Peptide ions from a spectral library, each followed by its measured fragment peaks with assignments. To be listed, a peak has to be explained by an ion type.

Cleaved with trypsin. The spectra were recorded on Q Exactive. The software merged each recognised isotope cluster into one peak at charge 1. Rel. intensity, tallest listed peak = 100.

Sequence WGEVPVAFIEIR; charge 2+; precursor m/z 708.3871
x = 944.552, rel = 98, label = y8
x = 847.494, rel = 8, label = y7
x = 748.431, rel = 34, label = y6
x = 677.393, rel = 15, label = y5
x = 657.356, rel = 9, label = internal PVAFIE
x = 472.213, rel = 7, label = b4
x = 415.231, rel = 9, label = internal PVAF
x = 373.149, rel = 100, label = b3
x = 345.155, rel = 10, label = a3
x = 288.202, rel = 32, label = y2
x = 286.139, rel = 9, label = internal GEV
x = 268.166, rel = 19, label = internal PVA
x = 244.108, rel = 54, label = b2
x = 175.118, rel = 29, label = y1
x = 159.091, rel = 70, label = immonium W
x = 158.092, rel = 10, label = y1-17
x = 120.081, rel = 75, label = immonium F
Certainty: confident

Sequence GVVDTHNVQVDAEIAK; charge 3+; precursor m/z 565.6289
x = 1538.767, rel = 4, label = y14
x = 1086.574, rel = 7, label = y10
x = 972.525, rel = 5, label = y9
x = 873.453, rel = 5, label = y8
x = 856.430, rel = 2, label = y8-17
x = 745.399, rel = 6, label = y7
x = 720.352, rel = 2, label = y13^2+
x = 662.844, rel = 3, label = y12^2+
x = 646.333, rel = 8, label = y6
x = 612.309, rel = 5, label = y11^2+
x = 531.308, rel = 6, label = y5
x = 468.180, rel = 3, label = internal DTHN
x = 460.276, rel = 2, label = y4
x = 452.222, rel = 1, label = internal THNV
x = 415.178, rel = 2, label = internal VDAE
x = 353.155, rel = 3, label = internal THN
x = 331.233, rel = 6, label = y3
x = 316.111, rel = 4, label = internal DAE
x = 314.170, rel = 2, label = internal VVD
x = 252.108, rel = 3, label = internal HN
x = 239.113, rel = 6, label = internal TH
x = 218.149, rel = 13, label = y2
x = 215.102, rel = 2, label = internal VD
x = 201.122, rel = 3, label = y2-17
x = 201.085, rel = 2, label = internal AE
x = 200.138, rel = 3, label = y2-18
x = 187.107, rel = 2, label = internal VD-28
x = 187.070, rel = 2, label = internal DA
x = 159.076, rel = 2, label = internal DA-28
x = 157.096, rel = 21, label = b2
x = 147.112, rel = 14, label = y1
x = 130.086, rel = 8, label = y1-17
x = 129.102, rel = 100, label = a2
x = 110.071, rel = 17, label = immonium H
x = 102.055, rel = 2, label = immonium E
x = 101.071, rel = 3, label = immonium Q
Certainty: confident

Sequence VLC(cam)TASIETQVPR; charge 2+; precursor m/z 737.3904
x = 1261.616, rel = 16, label = y11
x = 1101.586, rel = 36, label = y10
x = 1000.536, rel = 51, label = y9
x = 929.500, rel = 100, label = y8
x = 842.471, rel = 28, label = y7
x = 729.387, rel = 53, label = y6
x = 711.377, rel = 7, label = y6-18
x = 600.345, rel = 32, label = y5
x = 499.299, rel = 9, label = y4
x = 373.189, rel = 14, label = b3
x = 371.238, rel = 13, label = y3
x = 333.122, rel = 7, label = internal C(cam)TA
x = 315.108, rel = 18, label = internal C(cam)TA-18
x = 272.171, rel = 45, label = y2
x = 255.144, rel = 16, label = y2-17
x = 213.159, rel = 35, label = b2
x = 185.164, rel = 68, label = a2
x = 175.119, rel = 16, label = y1
x = 133.043, rel = 60, label = immonium C(cam)
x = 101.071, rel = 13, label = immonium Q
Certainty: confident

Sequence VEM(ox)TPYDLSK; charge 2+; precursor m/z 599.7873
x = 823.414, rel = 34, label = y7
x = 722.368, rel = 81, label = y6
x = 576.267, rel = 17, label = internal PYDLS
x = 489.236, rel = 15, label = internal PYDL
x = 476.726, rel = 10, label = y8-18^2+
x = 462.253, rel = 19, label = y4
x = 403.208, rel = 9, label = y7-18^2+
x = 376.149, rel = 58, label = b3
x = 347.228, rel = 20, label = y3
x = 234.144, rel = 24, label = y2
x = 229.118, rel = 41, label = b2
x = 211.108, rel = 10, label = b2-18
x = 201.124, rel = 94, label = a2
x = 147.113, rel = 44, label = y1
x = 136.075, rel = 100, label = immonium Y
x = 130.086, rel = 31, label = y1-17
x = 129.102, rel = 58, label = y1-18
x = 102.055, rel = 20, label = immonium E
Certainty: confident

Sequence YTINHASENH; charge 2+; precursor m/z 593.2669
x = 808.341, rel = 5, label = y7
x = 791.301, rel = 6, label = y7-17
x = 694.285, rel = 8, label = y6
x = 584.268, rel = 5, label = p-18^2+
x = 557.224, rel = 14, label = y5
x = 540.204, rel = 5, label = y5-17
x = 539.218, rel = 13, label = y5-18
x = 486.196, rel = 11, label = y4
x = 396.157, rel = 7, label = y7-17^2+
x = 360.189, rel = 7, label = b3-18
x = 323.145, rel = 6, label = internal NHA
x = 270.119, rel = 14, label = y2
x = 265.117, rel = 22, label = b2
x = 252.108, rel = 13, label = y2-18
x = 247.107, rel = 16, label = b2-18
x = 237.122, rel = 27, label = a2
x = 156.076, rel = 72, label = y1
x = 136.075, rel = 53, label = immonium Y
x = 110.071, rel = 100, label = immonium H
Certainty: confident